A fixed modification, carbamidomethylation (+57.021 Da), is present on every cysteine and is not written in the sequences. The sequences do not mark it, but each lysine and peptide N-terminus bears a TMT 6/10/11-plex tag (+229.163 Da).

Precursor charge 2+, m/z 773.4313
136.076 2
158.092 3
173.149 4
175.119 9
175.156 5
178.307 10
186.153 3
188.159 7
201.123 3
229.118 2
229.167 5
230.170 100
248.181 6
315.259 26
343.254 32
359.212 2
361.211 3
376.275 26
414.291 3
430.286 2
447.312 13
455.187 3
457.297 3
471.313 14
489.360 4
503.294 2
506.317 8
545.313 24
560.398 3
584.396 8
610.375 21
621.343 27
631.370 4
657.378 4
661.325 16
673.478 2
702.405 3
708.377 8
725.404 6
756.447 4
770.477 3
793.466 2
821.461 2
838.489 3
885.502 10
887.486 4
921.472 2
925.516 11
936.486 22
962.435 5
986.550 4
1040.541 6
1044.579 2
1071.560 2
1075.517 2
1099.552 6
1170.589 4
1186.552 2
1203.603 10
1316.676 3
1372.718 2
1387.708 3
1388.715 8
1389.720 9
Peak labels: {"y_1": 376.275, "y_2": 447.312, "y_3": 610.375, "y_4": 725.404, "y_5": 838.489, "y_6": 925.516, "y_7": 1040.541, "y_8": 1203.603, "b_1": 343.254, "b_2": 506.317, "b_3": 621.343, "b_4": 708.377, "b_5": 821.461, "b_6": 936.486, "b_7": 1099.552, "b_8": 1170.589, "y_2-NH3": 430.286, "a_1": 315.259, "a_5": 793.466, "a_7": 1071.560, "int(SL)": 201.123, "int(LD)": 229.118, "imm(Y)": 136.076, "intact tag": 230.170}
Peptide call: IYDSLDYAK [99%]
Formula: C66[13C]8H114N12[15N]2O21 | Calculated mass: 1544.8492 Da | Mass error: -0.7 ppm | Matched intensity: 62% | Backbone bonds with an ion: 8 of 8 | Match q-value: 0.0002 | Order not shown by the fragments: none

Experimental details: Organism(s): Mus musculus. Peptides were produced with trypsin as the protease. Fragmentation: HCD; instrument: Orbitrap Fusion Lumos.